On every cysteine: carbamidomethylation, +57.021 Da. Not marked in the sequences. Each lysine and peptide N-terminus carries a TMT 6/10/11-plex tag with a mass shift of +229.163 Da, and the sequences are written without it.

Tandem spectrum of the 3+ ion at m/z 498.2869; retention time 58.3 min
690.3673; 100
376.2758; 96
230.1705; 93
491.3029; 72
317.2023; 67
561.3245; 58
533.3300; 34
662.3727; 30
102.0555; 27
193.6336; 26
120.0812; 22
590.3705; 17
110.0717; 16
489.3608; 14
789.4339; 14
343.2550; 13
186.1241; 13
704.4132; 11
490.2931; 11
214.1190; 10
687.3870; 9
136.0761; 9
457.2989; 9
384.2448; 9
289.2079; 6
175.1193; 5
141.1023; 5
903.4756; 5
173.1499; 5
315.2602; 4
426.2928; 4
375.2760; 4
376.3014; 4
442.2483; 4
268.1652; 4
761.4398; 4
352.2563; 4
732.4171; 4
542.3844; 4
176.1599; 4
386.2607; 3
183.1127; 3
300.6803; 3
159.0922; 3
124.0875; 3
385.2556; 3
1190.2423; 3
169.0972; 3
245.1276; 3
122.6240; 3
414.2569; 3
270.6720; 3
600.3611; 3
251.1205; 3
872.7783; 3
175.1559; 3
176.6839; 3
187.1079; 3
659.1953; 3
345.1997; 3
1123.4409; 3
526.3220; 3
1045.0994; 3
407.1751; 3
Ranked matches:
#1 SPFEVNVDK, probability 99%
Modified residues: only the fixed ones; Chemical formula: C62[13C]8H111N13[15N]2O20; Calculated monoisotopic mass: 1491.8339 Da; Precursor error: +3.3 ppm; Share of listed intensity explained: 76%; Bond coverage: 8 of 8; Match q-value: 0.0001; From protein: Filamin-B (Flnb, Q80X90); Location: 341-349; Organism: Mus musculus; Residues whose order the peaks leave open: none
What each peak is: y1 +K at 376.2758; y2 +D at 491.3029; y3 +V at 590.3705; y4 +N at 704.4132; b1 +S at 317.2023; b2 +P at 414.2569; b3 +F at 561.3245; b4 +E at 690.3673; b5 +V at 789.4339; b6 +N at 903.4756; y4-NH3 at 687.3870; a1 at 289.2079; a2 at 386.2607; a3 at 533.3300; a4 at 662.3727; a5 at 761.4398; internal-VN-CO at 186.1241; internal-VN at 214.1190; internal-PF at 245.1276; E immonium at 102.0555; F immonium at 120.0812; tag ion at 230.1705

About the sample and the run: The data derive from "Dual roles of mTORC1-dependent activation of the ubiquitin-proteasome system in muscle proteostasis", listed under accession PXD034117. Species: Mus musculus. Experimental condition: material: skeletal muscle. Protein cleavage by trypsin. Acquisition instrument: Q Exactive HF.